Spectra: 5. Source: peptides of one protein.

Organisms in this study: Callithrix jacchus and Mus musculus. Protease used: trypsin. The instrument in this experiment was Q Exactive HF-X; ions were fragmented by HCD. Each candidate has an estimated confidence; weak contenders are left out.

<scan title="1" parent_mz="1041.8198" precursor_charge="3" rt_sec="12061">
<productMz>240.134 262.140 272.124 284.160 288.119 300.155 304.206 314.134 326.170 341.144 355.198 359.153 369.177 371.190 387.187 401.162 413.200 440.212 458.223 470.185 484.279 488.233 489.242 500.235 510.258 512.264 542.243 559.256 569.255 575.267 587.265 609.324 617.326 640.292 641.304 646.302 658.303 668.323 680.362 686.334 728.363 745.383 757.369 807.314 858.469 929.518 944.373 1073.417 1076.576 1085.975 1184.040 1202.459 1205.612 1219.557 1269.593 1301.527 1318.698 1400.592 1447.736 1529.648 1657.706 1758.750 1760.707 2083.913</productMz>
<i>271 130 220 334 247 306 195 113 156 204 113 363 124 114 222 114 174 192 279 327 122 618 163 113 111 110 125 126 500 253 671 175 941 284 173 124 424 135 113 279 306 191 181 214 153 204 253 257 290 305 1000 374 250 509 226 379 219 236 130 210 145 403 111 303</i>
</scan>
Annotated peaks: y21++ at 1184.040, b6 at 587.265, y4 at 488.233, y22++ at 1219.557, b6-H2O at 569.255, y15 at 1758.750, y11 at 1301.527, y10 at 1202.459, int(TQE) at 359.153, int(PVS) at 284.160, int(AEV) at 300.155, y19++ at 1085.975, y18 at 2083.913, b5 at 458.223, b7 at 686.334, b3-H2O at 240.134, y9 at 1073.417, y8 at 944.373, y5 at 575.267, int(SAE) at 288.119, y12 at 1400.592, b4 at 387.187, int(AEA) at 272.124, y7 at 807.314, y13 at 1529.648, int(TQE-H2O) at 341.144, b5-H2O at 440.212, b8 at 757.369, int(PVSPEV) at 609.324, int(VSPE) at 413.200, int(PEV) at 326.170, y14 at 1657.706, b7-H2O at 668.323, y2 at 262.140, b4-H2O at 369.177, y6 at 646.302, int(AEVA) at 371.190, int(SPE) at 314.134, int(APVS) at 355.198, int(PVSPE) at 510.258
Assignment: VSAEAEVAPVSPEVTQEVVEEHC[+58.0055]ASPEDK, 99%

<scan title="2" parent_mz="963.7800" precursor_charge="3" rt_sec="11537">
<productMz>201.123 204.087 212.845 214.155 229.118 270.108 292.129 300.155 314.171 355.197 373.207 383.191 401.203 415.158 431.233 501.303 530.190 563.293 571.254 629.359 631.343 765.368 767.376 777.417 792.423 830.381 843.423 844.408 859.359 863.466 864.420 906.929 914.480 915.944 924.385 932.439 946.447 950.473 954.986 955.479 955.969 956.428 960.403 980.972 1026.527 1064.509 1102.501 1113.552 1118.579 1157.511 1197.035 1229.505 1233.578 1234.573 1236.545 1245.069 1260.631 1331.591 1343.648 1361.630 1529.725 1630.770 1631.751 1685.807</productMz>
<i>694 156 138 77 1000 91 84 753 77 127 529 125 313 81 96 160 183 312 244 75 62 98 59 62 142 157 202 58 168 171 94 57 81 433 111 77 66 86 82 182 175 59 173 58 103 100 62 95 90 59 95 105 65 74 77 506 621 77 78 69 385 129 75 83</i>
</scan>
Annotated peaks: b2 at 229.118, b3 at 300.155, a2 at 201.123, y10 at 1260.631, y3 at 373.207, y23++ at 1245.069, y13 at 1529.725, b4 at 401.203, int(PGMED) at 530.190, y7 at 863.466, y4 at 501.303, y6 at 792.423, y14 at 1630.770, y3-H2O at 355.197, b4-H2O at 383.191, y8 at 1026.527, y13++ at 765.368, y9 at 1113.552, int(PGD) at 270.108, int(YQ) at 292.129, y23-NH3++ at 1236.545, y5 at 629.359, y20++ at 1102.501
Assignment: DLATPGMEDSGGKTPGDFSYAYQKPEK, 99%

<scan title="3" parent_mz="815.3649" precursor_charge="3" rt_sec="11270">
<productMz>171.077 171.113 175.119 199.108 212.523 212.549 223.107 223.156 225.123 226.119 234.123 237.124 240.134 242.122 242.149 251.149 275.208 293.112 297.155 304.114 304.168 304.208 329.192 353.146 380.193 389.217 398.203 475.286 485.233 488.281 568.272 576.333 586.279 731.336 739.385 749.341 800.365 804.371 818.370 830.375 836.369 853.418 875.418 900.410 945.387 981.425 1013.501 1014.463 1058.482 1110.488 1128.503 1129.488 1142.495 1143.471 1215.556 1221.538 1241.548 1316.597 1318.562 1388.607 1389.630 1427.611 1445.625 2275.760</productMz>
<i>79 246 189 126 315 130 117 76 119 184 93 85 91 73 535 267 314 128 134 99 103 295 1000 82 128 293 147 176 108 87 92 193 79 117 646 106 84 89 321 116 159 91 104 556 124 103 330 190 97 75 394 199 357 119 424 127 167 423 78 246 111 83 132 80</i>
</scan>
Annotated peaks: y6 at 739.385, y7 at 900.410, y10 at 1215.556, y11 at 1316.597, b10 at 1128.503, y8 at 1013.501, b8-H2O at 818.370, y2 at 275.208, a2 at 171.113, y5 at 576.333, int(PQ) at 226.119, y4 at 475.286, b8 at 836.369, b4 at 398.203, int(PQA) at 297.155, y12 at 1445.625, b4-H2O at 380.193, int(YE) at 293.112, b2 at 199.108, b7-H2O at 731.336, b5 at 485.233, b7 at 749.341, b9-H2O at 981.425, int(TSD) at 304.114, b6-H2O at 568.272, y12-H2O at 1427.611, b6 at 586.279, b10-H2O at 1110.488
Assignment: TPQASTYSYETSDLC[+58.0055]YTAEKK, 99%

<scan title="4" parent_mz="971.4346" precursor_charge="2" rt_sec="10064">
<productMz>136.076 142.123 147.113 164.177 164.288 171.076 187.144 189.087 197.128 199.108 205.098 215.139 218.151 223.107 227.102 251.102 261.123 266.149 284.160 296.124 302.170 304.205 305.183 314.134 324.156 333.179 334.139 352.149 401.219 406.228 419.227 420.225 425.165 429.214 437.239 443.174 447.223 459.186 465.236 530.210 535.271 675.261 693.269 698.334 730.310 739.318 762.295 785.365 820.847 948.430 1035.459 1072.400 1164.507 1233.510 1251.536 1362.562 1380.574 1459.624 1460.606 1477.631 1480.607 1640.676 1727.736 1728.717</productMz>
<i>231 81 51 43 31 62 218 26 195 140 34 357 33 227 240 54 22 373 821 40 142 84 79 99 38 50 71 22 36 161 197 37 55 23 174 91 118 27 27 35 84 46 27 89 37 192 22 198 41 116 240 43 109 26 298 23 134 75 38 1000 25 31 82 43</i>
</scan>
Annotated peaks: y13 at 1477.631, b3-H2O at 284.160, b2 at 215.139, y11 at 1251.536, y9 at 1035.459, int(PE) at 227.102, Imm-Y at 136.076, int(SY-CO) at 223.107, a2 at 187.144, y7 at 785.365, b2-H2O at 197.128, y13++ at 739.318, a4 at 437.239, y4 at 406.228, b3 at 302.170, int(PE-CO) at 199.108, y12 at 1380.574, b4-H2O at 447.223, y8 at 948.430, y10 at 1164.507, int(PES) at 314.134, int(PESE) at 443.174, y6 at 698.334, y5 at 535.271, y15 at 1727.736, y3 at 305.183, y13-H2O at 1459.624, int(TSY-H2O) at 334.139, int(TS-H2O) at 171.076, int(SY) at 251.102, y1 at 147.113, y14++ at 820.847, int(PES-H2O) at 296.124, y13-NH3 at 1460.606, y13-H2O++ at 730.310, int(PESES) at 530.210, y2 at 218.151, y14 at 1640.676, b4 at 465.236, int(PESESY) at 693.269, y11-H2O at 1233.510, int(TS) at 189.087, y12-H2O at 1362.562, int(TSY) at 352.149, int(YP) at 261.123
Assignment: ITSYPESESYSYETSAK, 99%

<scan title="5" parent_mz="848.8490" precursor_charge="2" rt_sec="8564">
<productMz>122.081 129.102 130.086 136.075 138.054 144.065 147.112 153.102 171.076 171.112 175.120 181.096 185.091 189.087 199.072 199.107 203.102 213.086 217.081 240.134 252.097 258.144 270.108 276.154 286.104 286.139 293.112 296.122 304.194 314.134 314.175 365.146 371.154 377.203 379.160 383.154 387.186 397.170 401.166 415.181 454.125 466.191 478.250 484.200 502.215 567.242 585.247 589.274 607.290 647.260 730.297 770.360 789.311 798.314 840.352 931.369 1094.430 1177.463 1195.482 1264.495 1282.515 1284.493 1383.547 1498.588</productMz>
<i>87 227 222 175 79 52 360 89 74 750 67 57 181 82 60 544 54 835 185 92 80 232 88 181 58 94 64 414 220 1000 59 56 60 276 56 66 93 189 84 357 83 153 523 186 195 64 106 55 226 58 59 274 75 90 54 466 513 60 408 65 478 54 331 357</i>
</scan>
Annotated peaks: b3 at 314.134, int(PD) at 213.086, a2 at 171.112, b2 at 199.107, y4 at 478.250, y8 at 1094.430, y10 at 1282.515, y7 at 931.369, b3-H2O at 296.122, y9 at 1195.482, y1 at 147.112, b4 at 415.181, y12 at 1498.588, y11 at 1383.547, y3 at 377.203, y6 at 770.360, y2-H2O at 258.144, y1-H2O at 129.102, y5 at 607.290, y1-NH3 at 130.086, b5 at 502.215, b4-H2O at 397.170, b5-H2O at 484.200, int(DT) at 217.081, y2 at 276.154, int(PD-CO) at 185.091, Imm-Y at 136.075, y7++ at 466.191, b6-H2O at 585.247, a3 at 286.139, a4 at 387.186, y13++ at 798.314, int(PDTS) at 401.166, int(C[+58.0055]YE) at 454.125, int(TS) at 189.087, y13-H2O++ at 789.311, int(TS-H2O) at 171.076, y10-H2O at 1264.495, int(YE) at 293.112, int(DT-H2O) at 199.072, y9-H2O at 1177.463, b2-H2O at 181.096, y5-H2O at 589.274, int(TT) at 203.102
Assignment: TPDTSTYC[+58.0055]YETTEK, 99%

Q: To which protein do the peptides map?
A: Microtubule associated protein 1B (MAP1B, F6RH40, Callithrix jacchus).